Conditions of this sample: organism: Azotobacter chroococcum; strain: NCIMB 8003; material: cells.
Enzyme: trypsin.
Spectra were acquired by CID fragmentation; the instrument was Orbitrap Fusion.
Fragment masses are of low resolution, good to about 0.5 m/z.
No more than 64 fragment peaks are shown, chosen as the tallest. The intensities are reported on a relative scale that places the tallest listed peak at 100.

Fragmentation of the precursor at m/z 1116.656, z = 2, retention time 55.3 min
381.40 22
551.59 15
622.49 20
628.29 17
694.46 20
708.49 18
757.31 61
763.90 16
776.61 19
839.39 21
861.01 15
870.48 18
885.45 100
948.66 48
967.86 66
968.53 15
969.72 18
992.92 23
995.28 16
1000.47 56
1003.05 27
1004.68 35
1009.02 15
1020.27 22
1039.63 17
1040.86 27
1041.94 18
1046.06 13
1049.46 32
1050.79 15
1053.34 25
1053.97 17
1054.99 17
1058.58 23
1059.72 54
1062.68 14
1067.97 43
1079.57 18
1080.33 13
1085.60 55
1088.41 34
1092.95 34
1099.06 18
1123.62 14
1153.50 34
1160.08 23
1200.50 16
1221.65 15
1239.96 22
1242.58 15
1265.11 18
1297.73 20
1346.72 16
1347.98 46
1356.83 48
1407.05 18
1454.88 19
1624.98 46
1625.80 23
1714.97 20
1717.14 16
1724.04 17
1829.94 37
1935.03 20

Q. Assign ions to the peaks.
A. 757.31 -> y7, 885.45 -> y8 +K, 1000.47 -> y9 +D, 1454.88 -> y13, 1624.98 -> y15 +VA, 1724.04 -> y16 +V, 967.86 -> y18++ +PI, 1347.98 -> b14, 1714.97 -> b18, 1829.94 -> b19 +D, 1625.80 -> y15 iso1

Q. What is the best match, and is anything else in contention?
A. AAGVPIVVAVNKIDKPAADLDR (99%)

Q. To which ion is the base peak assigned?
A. Peak at m/z 885.45, assigned y8: the last 8 residues (KPAADLDR), charge 1+.

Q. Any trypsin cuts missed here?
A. missed=1; after K12.

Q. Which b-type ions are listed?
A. b14, b18 and b19.